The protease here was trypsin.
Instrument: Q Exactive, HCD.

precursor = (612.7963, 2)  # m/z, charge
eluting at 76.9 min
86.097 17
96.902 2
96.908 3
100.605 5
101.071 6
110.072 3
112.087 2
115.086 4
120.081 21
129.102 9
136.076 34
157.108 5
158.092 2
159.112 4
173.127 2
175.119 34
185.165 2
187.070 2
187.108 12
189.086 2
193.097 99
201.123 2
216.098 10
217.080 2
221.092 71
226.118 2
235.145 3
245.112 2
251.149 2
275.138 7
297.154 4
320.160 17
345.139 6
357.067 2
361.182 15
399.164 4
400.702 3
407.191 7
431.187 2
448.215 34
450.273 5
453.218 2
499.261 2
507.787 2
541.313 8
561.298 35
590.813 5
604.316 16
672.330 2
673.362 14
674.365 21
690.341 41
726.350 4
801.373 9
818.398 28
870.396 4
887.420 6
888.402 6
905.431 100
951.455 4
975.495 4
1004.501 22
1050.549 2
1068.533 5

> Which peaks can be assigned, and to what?
175.12 -> y1 | 361.18 -> y3 | 448.22 -> y4 | 561.30 -> y5 | 690.34 -> y6 | 818.40 -> y7 | 905.43 -> y8 | 453.22 -> y8++ | 1004.50 -> y9 | 221.09 -> b2 | 320.16 -> b3 | 407.19 -> b4 | 157.11 -> y1-H2O | 158.09 -> y1-NH3 | 431.19 -> y4-NH3 | 672.33 -> y6-H2O | 801.37 -> y7-NH3 | 400.70 -> y7-H2O++ | 887.42 -> y8-H2O | 888.40 -> y8-NH3 | 193.10 -> a2 | 159.11 -> VS-CO internal | 173.13 -> LS-CO internal | 187.07 -> GE internal | 187.11 -> VS internal | 201.12 -> LS internal | 216.10 -> SQ internal | 345.14 -> SQE internal | 86.10 -> imm. L/I | 101.07 -> imm. Q | 112.09 -> imm. R-NH3 | 136.08 -> imm. Y

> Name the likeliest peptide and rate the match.
GYVSQELSGER - 0.99